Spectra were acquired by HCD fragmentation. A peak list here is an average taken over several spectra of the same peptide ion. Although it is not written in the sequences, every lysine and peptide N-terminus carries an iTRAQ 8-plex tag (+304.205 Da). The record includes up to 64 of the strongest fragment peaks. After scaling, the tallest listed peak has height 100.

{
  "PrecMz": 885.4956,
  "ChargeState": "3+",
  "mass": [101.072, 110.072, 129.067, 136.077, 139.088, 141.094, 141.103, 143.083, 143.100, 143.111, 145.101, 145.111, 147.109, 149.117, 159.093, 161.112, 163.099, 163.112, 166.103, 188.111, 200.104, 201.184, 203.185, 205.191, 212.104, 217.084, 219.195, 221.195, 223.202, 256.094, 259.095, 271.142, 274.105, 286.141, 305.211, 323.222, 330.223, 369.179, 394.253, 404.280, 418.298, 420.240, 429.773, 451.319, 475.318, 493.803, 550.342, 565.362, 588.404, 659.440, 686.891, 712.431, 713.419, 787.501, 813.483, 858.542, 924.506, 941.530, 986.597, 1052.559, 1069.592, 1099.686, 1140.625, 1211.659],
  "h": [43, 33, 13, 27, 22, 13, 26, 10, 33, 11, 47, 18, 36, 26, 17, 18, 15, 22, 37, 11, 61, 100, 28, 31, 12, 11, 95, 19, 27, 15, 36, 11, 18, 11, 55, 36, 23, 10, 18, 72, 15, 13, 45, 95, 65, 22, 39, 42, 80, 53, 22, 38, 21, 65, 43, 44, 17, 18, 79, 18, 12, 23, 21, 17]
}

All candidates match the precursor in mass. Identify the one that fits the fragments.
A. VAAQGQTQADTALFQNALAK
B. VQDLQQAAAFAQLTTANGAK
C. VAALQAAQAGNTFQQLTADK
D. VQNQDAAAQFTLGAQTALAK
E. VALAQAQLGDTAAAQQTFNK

E
Matched b and y ions per candidate: 3 for A, 3 for B, 6 for C, 2 for D and 16 for E.

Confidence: very strong, 99%
Marked peaks:
  101.072 imm(Q)
  256.094 int GDT-H2O
  271.142 int AQA
  274.105 int GDT
  286.141 int LGD
  305.211 whole tag
  404.280 b1
  451.319 y1
  475.318 b2
  565.362 y2
  588.404 b3
  659.440 b4
  712.431 y3
  787.501 b5
  813.483 y4
  858.542 b6
  924.506 y5-NH3
  941.530 y5
  986.597 b7
  1052.559 y6-NH3
  1069.592 y6
  1099.686 b8
  1140.625 y7
  1211.659 y8